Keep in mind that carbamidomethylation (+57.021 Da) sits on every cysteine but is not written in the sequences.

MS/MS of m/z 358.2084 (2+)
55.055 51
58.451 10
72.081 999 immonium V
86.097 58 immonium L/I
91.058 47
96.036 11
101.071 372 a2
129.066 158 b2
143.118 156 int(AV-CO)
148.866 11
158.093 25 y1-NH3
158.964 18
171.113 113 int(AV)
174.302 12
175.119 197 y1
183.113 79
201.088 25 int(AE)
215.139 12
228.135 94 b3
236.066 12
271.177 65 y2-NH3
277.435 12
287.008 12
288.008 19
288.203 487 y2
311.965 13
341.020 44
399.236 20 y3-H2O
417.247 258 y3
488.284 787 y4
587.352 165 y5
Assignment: GAVAEIR (0.99)
Theoretical neutral mass: 714.4024 Da; Explained intensity: 92%; Species: Verticillium dahliae; Residues whose order the peaks leave open: G1-A2

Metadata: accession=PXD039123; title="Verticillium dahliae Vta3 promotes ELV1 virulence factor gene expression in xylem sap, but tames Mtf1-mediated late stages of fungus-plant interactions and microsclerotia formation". The sample was obtained from Verticillium dahliae JR2. Recorded for this sample: strain: JR2; material: mycelium; medium: potato dextrose medium; time: 5 days growth; extract: GFP-Trap pull-down eluate. Protease: trypsin. Mass spectrometer used: Q Exactive HF. Where isotope peaks gave a fragment's charge, it was converted to its singly charged m/z.